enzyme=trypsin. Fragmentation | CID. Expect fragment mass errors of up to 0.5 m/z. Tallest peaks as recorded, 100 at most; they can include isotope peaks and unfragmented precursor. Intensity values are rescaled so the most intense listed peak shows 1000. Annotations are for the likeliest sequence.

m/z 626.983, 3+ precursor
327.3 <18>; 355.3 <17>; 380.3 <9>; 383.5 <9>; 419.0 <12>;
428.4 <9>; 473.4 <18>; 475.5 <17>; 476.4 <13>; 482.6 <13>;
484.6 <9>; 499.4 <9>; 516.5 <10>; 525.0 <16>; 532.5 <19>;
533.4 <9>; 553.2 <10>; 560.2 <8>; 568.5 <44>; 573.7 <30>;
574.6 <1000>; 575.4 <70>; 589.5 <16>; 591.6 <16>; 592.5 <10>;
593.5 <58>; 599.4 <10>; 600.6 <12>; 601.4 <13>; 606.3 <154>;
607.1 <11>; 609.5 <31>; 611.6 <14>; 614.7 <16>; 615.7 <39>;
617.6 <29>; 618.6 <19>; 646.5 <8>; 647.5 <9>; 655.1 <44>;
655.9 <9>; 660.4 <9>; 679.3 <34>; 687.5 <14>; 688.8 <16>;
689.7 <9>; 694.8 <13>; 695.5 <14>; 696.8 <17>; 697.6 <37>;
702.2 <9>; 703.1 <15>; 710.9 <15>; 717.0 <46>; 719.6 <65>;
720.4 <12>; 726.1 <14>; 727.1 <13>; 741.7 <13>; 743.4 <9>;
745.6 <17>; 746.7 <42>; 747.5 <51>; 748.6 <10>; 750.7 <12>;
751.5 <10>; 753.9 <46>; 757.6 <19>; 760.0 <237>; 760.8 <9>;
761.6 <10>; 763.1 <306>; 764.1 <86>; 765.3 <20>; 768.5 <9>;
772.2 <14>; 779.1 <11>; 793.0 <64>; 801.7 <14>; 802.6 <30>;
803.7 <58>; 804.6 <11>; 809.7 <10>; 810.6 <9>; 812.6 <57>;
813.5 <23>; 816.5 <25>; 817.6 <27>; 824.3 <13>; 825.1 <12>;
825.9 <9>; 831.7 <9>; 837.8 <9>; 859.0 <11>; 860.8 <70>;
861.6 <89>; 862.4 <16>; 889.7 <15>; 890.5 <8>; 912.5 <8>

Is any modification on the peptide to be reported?
No modification to report.

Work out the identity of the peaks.
| m/z | ion |
|---|---|
| 655.1 | y12++ |
| 719.6 | y13++ |
| 763.1 | y14++ |
| 812.6 | y15++ |
| 574.6 | y16+++ |

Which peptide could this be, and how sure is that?
TGPVSEMEVLAHEAVGPR (confident)